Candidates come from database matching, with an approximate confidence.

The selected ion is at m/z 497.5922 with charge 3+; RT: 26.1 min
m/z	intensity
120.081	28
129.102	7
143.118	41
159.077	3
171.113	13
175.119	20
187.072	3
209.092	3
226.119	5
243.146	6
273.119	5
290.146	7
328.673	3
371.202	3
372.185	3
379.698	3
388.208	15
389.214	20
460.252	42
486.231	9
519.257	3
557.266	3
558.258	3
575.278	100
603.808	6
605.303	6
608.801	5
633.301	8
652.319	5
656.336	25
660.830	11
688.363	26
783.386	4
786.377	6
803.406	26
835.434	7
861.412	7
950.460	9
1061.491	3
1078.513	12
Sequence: AVNKQDFLDAVDR (confident, 99%)
Calculated mass: 1489.7525 Da; Precursor mass error: +1.5 ppm; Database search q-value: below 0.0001; From protein: ATP-dependent zinc metalloprotease FtsH (ftsH, F0RAL5); Residues: 424-436; Protein's organism: Cellulophaga lytica; Precursor neutral mass: 1489.755 Da; Residues the ladder does not order: A1-V2
Assignments: {"imm(F)": 120.081, "a_2": 143.118, "internal-DA-CO": 159.077, "b_2": 171.113, "y_1": 175.119, "internal-DA": 187.072, "internal-NK": 243.146, "y_2-NH3": 273.119, "y_2": 290.146, "b_6^2+": 328.673, "y_3-H2O": 371.202, "y_3-NH3": 372.185, "y_3": 389.214, "y_4": 460.252, "internal-NKQD": 486.231, "internal-KQDF": 519.257, "y_5-H2O": 557.266, "y_5-NH3": 558.258, "y_5": 575.278, "y_10^2+": 603.808, "y_11-NH3^2+": 652.319, "b_6": 656.336, "y_11^2+": 660.830, "y_6": 688.363, "b_7-NH3": 786.377, "b_7": 803.406, "y_7": 835.434, "y_8": 950.460, "y_9-NH3": 1061.491, "y_9": 1078.513}

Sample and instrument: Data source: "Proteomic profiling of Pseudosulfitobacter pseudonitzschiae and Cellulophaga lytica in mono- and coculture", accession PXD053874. Organisms in this study: Cellulophaga lytica and Pseudosulfitobacter pseudonitzschiae. The proteins underwent trypsin digestion. Data were collected with HCD fragmentation on Orbitrap Exploris 480.